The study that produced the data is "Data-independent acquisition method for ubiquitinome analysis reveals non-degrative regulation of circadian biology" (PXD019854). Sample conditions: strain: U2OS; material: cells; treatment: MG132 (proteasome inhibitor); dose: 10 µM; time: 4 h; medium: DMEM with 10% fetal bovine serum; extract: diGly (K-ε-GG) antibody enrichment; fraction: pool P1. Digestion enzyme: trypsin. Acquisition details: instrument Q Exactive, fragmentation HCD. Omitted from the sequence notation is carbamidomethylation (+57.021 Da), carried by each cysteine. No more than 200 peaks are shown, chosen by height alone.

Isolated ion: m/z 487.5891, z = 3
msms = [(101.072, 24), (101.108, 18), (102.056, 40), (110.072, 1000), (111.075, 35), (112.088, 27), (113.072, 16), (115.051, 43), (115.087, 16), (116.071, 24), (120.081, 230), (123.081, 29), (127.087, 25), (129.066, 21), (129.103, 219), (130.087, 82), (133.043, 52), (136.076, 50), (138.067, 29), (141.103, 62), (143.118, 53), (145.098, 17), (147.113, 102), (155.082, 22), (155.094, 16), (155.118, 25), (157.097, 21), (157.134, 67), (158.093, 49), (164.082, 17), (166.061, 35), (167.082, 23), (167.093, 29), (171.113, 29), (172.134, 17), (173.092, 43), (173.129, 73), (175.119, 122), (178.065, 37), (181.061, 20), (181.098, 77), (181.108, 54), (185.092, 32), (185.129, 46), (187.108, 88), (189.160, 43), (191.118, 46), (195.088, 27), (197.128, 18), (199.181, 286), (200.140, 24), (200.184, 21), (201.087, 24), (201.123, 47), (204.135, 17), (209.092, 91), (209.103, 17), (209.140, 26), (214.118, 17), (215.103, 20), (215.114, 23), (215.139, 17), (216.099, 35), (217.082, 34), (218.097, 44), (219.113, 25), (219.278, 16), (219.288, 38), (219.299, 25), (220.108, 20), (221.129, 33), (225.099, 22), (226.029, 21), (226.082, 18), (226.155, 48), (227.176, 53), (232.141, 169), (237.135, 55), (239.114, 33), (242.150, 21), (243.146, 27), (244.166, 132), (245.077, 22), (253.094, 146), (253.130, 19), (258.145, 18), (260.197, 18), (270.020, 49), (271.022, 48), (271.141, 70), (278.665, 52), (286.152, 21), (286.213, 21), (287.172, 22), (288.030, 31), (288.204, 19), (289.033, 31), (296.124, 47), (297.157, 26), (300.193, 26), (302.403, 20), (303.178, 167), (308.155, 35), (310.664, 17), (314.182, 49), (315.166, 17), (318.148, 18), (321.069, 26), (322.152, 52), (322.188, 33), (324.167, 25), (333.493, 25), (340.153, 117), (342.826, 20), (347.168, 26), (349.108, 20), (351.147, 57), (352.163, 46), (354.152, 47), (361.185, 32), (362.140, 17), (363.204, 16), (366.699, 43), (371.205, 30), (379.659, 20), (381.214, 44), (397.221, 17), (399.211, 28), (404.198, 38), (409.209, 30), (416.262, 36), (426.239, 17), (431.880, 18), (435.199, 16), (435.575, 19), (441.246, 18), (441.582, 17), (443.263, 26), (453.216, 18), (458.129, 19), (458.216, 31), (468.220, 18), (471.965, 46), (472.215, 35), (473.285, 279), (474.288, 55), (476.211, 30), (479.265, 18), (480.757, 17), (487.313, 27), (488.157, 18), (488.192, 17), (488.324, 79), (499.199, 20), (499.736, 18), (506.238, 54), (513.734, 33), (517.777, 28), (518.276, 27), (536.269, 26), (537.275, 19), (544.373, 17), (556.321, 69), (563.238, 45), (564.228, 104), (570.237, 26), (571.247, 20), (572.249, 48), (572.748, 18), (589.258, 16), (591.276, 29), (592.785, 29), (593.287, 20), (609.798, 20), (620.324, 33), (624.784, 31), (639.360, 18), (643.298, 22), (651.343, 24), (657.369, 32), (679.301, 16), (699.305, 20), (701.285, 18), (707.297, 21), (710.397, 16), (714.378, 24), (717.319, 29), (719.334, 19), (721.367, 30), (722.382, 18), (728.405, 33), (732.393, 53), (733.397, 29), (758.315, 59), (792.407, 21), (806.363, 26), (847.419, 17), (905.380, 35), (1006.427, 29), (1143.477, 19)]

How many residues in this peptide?
Number of residues: 13.

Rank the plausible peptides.
EPSLK(gg)ATM(ox)GLAGR
Assignment confidence: very strong, 99%
Next best: -

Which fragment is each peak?
175.12 [y1+], 232.14 [y2+], 303.18 [y3+], 416.26 [y4+], 473.29 [y5+], 620.32 [y6+], 310.66 [y6++], 721.37 [y7+], 361.19 [y7++], 792.41 [y8+], 517.78 [y9++], 158.09 [y1-NH3+], 215.11 [y2-NH3+], 286.15 [y3-NH3+], 556.32 [y6-CH4SO+], 278.67 [y6-CH4SO++], 657.37 [y7-CH4SO+], 728.41 [y8-CH4SO+], 209.09 [b2-H2O+], 296.12 [b3-H2O+], 409.21 [b4-H2O+], 651.34 [b5-H2O+], 722.38 [b6-H2O+], 102.06 [a1+], 112.09 [Imm-R-NH3], 474.29 [y5+ M+1], 518.28 [y9++ M+1]
Likely also present: HDVM(ox)AHVHTFGHCCPK/4 at m/z 487.96, with 147.11 [y1+], 244.17 [y2+], 253.09 [b2+], 352.16 [b3+], 404.20 [y3+], 499.20 [b4+], 564.23 [y4+], 570.24 [b5+], 701.29 [y5+], 707.30 [b6+], 806.36 [b7+], 905.38 [y7+], 1006.43 [y8+], 1143.48 [y9+]